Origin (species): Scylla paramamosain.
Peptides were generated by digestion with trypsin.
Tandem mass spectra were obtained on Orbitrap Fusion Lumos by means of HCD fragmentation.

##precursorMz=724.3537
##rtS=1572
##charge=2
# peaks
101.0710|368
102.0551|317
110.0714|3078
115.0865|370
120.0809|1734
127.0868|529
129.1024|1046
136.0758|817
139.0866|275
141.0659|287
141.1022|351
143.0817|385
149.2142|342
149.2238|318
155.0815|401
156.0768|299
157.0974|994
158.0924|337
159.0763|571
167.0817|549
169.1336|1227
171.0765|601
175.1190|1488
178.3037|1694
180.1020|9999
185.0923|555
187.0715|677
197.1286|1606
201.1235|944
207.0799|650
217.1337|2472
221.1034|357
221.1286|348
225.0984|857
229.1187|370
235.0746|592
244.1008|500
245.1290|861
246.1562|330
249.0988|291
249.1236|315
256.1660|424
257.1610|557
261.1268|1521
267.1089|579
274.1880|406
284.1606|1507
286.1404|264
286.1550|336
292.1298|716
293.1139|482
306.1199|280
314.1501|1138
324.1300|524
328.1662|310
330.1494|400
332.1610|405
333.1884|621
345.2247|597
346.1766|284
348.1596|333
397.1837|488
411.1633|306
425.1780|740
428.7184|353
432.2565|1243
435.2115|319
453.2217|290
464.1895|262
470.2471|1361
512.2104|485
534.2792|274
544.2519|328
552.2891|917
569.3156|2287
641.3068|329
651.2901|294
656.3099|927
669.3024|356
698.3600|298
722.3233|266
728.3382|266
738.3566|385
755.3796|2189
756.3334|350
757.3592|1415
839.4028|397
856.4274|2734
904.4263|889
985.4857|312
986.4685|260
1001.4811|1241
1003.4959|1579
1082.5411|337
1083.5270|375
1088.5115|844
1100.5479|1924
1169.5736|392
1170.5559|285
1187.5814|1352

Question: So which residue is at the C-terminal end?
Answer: It is valine (V).

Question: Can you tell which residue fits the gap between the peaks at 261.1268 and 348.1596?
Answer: The residue matching the gap of 87.0328 is serine (S), residue mass 87.0320.

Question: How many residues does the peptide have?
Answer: Residues: 13.

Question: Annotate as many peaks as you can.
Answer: 274.1880 y2+, 345.2247 y3+, 432.2565 y4+, 569.3156 y5+, 698.3600 y6+, 755.3796 y7+, 856.4274 y8+, 428.7184 y8++, 1003.4959 y9+, 1100.5479 y10+, 1187.5814 y11+, 261.1268 b2+, 348.1596 b3+, 257.1610 y2-NH3+, 552.2891 y5-NH3+, 738.3566 y7-NH3+, 839.4028 y8-NH3+, 985.4857 y9-H2O+, 986.4685 y9-NH3+, 1082.5411 y10-H2O+, 1083.5270 y10-NH3+, 1169.5736 y11-H2O+, 1170.5559 y11-NH3+, 197.1286 b2-CH4SO+, 284.1606 b3-CH4SO+, 330.1494 b3-H2O+, 306.1199 internal GEH-H2O, 314.1501 internal SPF-H2O, 324.1300 internal GEH, 328.1662 internal PFT-H2O, 332.1610 internal SPF, 346.1766 internal PFT, 411.1633 internal GEHS, 425.1780 internal TGEH, 669.3024 internal PFTGEH, 102.0551 imm(E), 110.0714 imm(H), 120.0809 imm(F)

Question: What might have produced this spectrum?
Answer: LM[+15.9949]SPFTGEHSARV 99%